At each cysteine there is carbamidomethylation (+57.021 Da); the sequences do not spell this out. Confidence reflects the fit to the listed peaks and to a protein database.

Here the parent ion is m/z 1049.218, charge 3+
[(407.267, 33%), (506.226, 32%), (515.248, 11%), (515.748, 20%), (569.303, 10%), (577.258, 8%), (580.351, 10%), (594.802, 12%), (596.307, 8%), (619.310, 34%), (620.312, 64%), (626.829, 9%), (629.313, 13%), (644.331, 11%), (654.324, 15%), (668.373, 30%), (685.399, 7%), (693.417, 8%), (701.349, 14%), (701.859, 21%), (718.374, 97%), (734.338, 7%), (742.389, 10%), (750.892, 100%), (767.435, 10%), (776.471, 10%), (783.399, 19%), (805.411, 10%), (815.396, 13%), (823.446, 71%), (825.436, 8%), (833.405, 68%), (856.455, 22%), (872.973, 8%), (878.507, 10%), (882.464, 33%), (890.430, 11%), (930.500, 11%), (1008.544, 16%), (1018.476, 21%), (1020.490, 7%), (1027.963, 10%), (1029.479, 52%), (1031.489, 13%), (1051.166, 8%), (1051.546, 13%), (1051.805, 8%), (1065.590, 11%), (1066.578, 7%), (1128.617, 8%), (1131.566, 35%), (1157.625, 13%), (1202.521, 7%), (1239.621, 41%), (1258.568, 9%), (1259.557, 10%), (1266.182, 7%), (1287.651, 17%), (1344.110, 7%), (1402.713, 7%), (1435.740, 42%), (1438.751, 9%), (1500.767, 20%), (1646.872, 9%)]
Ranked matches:
#1 FTQEIDVGQIGVNVPIPVPLPMFSFTGSR - 99%
Modified residues: none
Calculated monoisotopic mass: 3144.6318 Da
Intensity explained: 55%
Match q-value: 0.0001
Neutral mass: 3144.632 Da
Order not fixed by the main ion series: F1-E4, G11-V12, P15-I16, P17-V18, P19-L20, P21-F23, S24-R29
Labelled peaks:
718.37 → y13++
823.45 → y15++
833.41 → b7
620.31 → y11++
1029.48 → y9
1435.74 → y13
1239.62 → y11
1131.57 → b10
619.31 → b5
407.27 → VPIP internal
506.23 → b4
1018.48 → b9
1500.77 → b14
1287.65 → b12
654.32 → y6
815.40 → b7-H2O
890.43 → b8
515.25 → y9++
805.41 → a7
872.97 → y16++
1128.62 → y21++
734.34 → b6

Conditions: Sample organism: Adineta vaga. Conditions of this sample: material: whole animal soluble protein extract. Digested with trypsin. Analysis was carried out on timsTOF Pro.